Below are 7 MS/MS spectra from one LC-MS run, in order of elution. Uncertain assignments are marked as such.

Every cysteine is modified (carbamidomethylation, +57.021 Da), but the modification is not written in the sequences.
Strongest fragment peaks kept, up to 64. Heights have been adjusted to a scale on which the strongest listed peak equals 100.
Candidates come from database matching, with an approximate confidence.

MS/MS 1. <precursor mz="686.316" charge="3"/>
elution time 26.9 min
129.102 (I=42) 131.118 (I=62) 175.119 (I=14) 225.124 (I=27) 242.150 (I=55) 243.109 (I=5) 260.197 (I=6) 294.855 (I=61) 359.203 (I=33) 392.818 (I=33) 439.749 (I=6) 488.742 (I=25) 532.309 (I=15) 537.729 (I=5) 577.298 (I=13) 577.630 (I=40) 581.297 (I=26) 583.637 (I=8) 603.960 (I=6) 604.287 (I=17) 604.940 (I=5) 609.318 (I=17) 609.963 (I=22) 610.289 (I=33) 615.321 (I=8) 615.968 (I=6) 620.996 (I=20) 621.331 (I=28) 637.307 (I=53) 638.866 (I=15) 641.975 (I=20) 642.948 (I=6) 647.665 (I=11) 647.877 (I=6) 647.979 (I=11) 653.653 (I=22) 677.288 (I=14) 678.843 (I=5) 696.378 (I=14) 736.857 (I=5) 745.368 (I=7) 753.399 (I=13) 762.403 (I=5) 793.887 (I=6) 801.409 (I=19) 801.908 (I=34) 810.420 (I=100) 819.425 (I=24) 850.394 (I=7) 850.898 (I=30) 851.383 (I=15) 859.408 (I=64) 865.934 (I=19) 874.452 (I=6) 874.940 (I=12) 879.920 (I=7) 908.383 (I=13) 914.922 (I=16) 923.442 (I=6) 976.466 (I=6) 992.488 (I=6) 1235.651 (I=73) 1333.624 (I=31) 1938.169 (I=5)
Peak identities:
175.119 → y1
359.203 → y3
537.729 → y8++
851.383 → y14++
908.383 → y15++
242.150 → b2
976.466 → y8-H3PO4
488.742 → y8-H3PO4++
581.297 → y10-H3PO4++
745.368 → y13-H3PO4++
859.408 → y15-H3PO4++
923.442 → y16-H3PO4++
225.124 → b2-NH3
653.653 → prec-H3PO4+++
Top hit: IQNNDNVGKPKS[Phospho]RS[Phospho]PSR
ID confidence: 95%
Modified residues: phosphorylation on S12 and phosphorylation on S14 | Formula: C77H135N29O33P2 | Residues the ladder does not order: I1-Q2, N4-K9, P10-S14, P15-S16

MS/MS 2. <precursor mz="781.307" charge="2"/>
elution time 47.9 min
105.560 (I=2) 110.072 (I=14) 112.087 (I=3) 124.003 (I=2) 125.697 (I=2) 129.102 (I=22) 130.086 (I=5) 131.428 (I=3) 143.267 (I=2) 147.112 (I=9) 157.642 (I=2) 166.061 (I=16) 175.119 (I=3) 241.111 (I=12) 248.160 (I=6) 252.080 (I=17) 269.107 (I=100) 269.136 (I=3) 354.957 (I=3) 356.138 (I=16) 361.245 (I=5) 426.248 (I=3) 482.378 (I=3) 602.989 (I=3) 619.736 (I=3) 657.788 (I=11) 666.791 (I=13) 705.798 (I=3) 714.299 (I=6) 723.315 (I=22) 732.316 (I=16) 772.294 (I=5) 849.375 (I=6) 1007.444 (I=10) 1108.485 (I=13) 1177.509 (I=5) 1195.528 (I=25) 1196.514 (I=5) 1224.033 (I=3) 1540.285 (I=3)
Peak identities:
147.112 → y1
248.160 → y2
361.245 → y3
269.107 → b2
356.138 → b3
129.102 → y1-H2O
130.086 → y1-NH3
849.375 → y8-H3PO4
1007.444 → y10-H3PO4
1108.485 → y11-H3PO4
1195.528 → y12-H3PO4
666.791 → y13-H3PO4++
241.111 → a2
732.316 → prec-H3PO4++
772.294 → prec-H2O++
110.072 → imm(H)
Top hit: MHSTGTGSS[Phospho]CDLTK
ID confidence: 50%
Runners-up: MHSTGTGS[Phospho]SCDLTK, 45%
The peaks do not settle the modification site.

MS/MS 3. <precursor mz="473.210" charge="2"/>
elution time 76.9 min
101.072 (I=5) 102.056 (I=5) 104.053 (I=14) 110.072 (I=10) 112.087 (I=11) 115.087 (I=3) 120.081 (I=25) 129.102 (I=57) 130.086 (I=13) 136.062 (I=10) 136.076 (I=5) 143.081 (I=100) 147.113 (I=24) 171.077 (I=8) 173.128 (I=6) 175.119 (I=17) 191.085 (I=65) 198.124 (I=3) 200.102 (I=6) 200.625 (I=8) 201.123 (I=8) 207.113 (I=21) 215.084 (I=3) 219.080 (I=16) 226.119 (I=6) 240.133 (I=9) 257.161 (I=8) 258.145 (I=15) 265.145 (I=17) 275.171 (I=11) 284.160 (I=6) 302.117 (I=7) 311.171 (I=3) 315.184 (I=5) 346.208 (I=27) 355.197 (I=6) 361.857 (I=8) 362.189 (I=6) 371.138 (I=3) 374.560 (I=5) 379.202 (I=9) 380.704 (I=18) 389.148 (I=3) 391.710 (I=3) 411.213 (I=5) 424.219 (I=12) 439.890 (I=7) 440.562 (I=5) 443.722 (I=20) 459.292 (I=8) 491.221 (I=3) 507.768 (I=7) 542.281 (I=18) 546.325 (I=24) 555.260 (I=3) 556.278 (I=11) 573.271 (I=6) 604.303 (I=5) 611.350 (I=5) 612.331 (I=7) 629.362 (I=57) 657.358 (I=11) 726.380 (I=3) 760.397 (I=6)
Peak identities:
147.113 → y1
275.171 → y2
346.208 → y3
459.292 → y4
546.325 → y5
219.080 → b2
129.102 → y1-H2O
130.086 → y1-NH3
257.161 → y2-H2O
258.145 → y2-NH3
629.362 → y6-H3PO4
315.184 → y6-H3PO4++
760.397 → y7-H3PO4
380.704 → y7-H3PO4++
302.117 → b3-H3PO4
389.148 → b4-H3PO4
573.271 → b6-H3PO4
191.085 → a2
424.219 → prec-H3PO4++
101.072 → imm(Q)
104.053 → imm(M)
Top hit: SMT[Phospho]SLAQK
ID confidence: 98%
Modified residues: phosphorylation on T3 | Formula: C35H65N10O16PS | Residues the ladder does not order: S1-M2

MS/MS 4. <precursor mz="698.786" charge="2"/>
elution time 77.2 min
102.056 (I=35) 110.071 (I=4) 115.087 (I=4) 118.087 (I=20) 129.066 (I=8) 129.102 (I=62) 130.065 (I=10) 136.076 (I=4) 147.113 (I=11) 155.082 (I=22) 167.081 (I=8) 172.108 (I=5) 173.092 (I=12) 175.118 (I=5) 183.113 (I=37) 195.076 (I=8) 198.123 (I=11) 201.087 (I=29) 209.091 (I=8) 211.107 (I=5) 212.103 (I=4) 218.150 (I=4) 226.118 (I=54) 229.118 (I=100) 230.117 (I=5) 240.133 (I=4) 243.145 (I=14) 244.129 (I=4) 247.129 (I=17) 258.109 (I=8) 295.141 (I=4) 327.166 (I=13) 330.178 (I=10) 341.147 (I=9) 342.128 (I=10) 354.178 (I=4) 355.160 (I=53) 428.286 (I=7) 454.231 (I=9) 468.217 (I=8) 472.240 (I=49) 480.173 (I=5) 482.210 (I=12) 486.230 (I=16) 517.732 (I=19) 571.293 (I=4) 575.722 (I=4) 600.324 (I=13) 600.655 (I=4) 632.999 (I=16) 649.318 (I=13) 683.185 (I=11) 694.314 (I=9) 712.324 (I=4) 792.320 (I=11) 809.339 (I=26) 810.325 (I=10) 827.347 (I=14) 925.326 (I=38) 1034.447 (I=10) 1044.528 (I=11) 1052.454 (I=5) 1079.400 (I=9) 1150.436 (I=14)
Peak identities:
118.087 → y1
247.129 → y2
472.240 → y5
243.145 → b2
330.178 → b3
925.326 → b8
1079.400 → b10
1150.436 → b11
575.722 → b11++
229.118 → y2-H2O
454.231 → y5-H2O
226.118 → b2-NH3
486.230 → b5-H3PO4
712.324 → b7-H3PO4
827.347 → b8-H3PO4
1052.454 → b11-H3PO4
258.109 → GAE internal
341.147 → DPGA internal
342.128 → PED internal
355.160 → PGAE internal
102.056 → imm(E)
Top hit: NKSSS[Phospho]PEDPGAEV
ID confidence: 70%
Runners-up: NKSS[Phospho]SPEDPGAEV, 25%
The peaks do not settle the modification site.

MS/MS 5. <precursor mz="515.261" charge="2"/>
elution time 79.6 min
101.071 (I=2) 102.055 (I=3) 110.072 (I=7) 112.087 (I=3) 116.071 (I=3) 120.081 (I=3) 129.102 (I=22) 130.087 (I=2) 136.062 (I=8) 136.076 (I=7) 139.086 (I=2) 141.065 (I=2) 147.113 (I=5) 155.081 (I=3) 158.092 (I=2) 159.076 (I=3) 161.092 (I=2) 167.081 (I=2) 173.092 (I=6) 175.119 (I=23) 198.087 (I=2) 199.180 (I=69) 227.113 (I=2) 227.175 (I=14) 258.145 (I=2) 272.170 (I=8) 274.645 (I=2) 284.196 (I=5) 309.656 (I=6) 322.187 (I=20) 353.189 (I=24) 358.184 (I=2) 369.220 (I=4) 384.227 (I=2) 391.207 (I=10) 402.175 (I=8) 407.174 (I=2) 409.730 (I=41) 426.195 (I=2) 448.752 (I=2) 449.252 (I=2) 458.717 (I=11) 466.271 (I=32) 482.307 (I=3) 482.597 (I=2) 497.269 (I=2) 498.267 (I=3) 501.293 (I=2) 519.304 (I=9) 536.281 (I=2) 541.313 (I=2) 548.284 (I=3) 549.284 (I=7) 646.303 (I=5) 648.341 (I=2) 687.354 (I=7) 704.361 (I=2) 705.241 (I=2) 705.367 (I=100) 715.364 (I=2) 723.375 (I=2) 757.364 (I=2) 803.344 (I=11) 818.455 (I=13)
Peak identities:
175.119 → y1
322.187 → y2
803.344 → y6
402.175 → y6++
458.717 → y7++
227.175 → b2
284.196 → b3
158.092 → y1-NH3
391.207 → y3-H3PO4
519.304 → y4-H3PO4
648.341 → y5-H3PO4
705.367 → y6-H3PO4
353.189 → y6-H3PO4++
818.455 → y7-H3PO4
409.730 → y7-H3PO4++
199.180 → a2
466.271 → prec-H3PO4++
258.145 → EK internal
102.055 → imm(E)
112.087 → imm(R-NH3)
120.081 → imm(F)
Top hit: IIGEKS[Phospho]FR
ID confidence: 99%
Modified residues: phosphorylation on S6 | Formula: C43H73N12O15P | Residues the ladder does not order: E4-S6

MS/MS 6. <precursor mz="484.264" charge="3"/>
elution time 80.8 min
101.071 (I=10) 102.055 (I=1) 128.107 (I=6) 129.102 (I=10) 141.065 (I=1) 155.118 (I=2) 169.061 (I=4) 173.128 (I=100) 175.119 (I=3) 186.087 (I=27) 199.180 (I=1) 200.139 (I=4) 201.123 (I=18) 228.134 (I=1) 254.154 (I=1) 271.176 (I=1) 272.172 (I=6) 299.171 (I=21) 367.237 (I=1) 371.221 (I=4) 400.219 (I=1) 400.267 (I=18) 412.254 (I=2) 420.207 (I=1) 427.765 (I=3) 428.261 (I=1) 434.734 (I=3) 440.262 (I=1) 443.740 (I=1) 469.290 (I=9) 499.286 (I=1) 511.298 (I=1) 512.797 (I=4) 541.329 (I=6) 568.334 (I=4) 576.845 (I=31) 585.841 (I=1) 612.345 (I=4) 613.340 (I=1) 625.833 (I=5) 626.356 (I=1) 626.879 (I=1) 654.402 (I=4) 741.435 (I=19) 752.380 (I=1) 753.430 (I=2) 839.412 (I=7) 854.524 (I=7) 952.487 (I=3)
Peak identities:
400.267 → y3
752.380 → y6
839.412 → y7
420.207 → y7++
952.487 → y8
625.833 → y11++
201.123 → b2
499.286 → b5
129.102 → y1-H2O
469.290 → y4-H3PO4
654.402 → y6-H3PO4
741.435 → y7-H3PO4
371.221 → y7-H3PO4++
854.524 → y8-H3PO4
427.765 → y8-H3PO4++
541.329 → y10-H3PO4++
576.845 → y11-H3PO4++
173.128 → a2
186.087 → AN internal
200.139 → NL-CO internal
228.134 → NL internal
299.171 → ANL internal
412.254 → ANLL internal
Top hit: TVANLLSGKS[Phospho]PRK
ID confidence: 99%
Modified residues: phosphorylation on S10 | Formula: C59H108N19O21P | Residues the ladder does not order: T1-V2, A3-L5, G8-S10, P11-K13

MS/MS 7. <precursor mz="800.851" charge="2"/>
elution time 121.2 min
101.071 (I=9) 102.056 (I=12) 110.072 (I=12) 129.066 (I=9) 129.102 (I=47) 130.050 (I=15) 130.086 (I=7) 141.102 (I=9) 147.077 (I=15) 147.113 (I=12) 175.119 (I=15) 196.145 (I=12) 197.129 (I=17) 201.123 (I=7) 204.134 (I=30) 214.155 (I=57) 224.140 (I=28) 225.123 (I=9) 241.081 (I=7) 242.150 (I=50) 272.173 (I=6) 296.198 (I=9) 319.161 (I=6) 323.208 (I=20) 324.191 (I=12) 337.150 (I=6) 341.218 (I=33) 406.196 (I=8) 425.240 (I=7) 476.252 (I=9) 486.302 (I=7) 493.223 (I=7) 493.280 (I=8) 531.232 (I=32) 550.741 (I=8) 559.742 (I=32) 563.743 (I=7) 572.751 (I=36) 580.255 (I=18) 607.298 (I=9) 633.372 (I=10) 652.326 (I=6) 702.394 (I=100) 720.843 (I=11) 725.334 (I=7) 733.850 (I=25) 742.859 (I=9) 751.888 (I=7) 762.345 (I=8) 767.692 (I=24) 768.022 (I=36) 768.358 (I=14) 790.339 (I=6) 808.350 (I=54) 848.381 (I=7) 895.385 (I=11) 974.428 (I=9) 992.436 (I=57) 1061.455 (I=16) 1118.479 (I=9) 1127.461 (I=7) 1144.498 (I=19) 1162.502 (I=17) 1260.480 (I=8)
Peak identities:
147.113 → y1
204.134 → y2
319.161 → y3
406.196 → y4
493.223 → y5
580.255 → y6
808.350 → y8
895.385 → y9
992.436 → y10
1260.480 → y12
242.150 → b2
341.218 → b3
129.102 → y1-H2O
130.086 → y1-NH3
790.339 → y8-H2O
974.428 → y10-H2O
1061.455 → y11-H3PO4
531.232 → y11-H3PO4++
1162.502 → y12-H3PO4
224.140 → b2-H2O
225.123 → b2-NH3
323.208 → b3-H2O
324.191 → b3-NH3
425.240 → b4-NH3
101.071 → a1
214.155 → a2
201.123 → VT internal
Top hit: QLVTS[Phospho]PSPMSSSDGK
ID confidence: 99%
Modified residues: phosphorylation on S5 | Formula: C62H106N17O28PS | Residues the ladder does not order: Q1-L2, T4-S5, P8-M9

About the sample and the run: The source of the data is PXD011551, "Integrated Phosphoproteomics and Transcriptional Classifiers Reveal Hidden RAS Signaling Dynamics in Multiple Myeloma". The sample originates from Homo sapiens. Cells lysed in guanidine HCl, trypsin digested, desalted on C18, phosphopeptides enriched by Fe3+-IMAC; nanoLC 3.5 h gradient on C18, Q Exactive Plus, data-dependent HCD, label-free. Digested with trypsin. Fragmentation by HCD; spectra measured on Q Exactive Plus.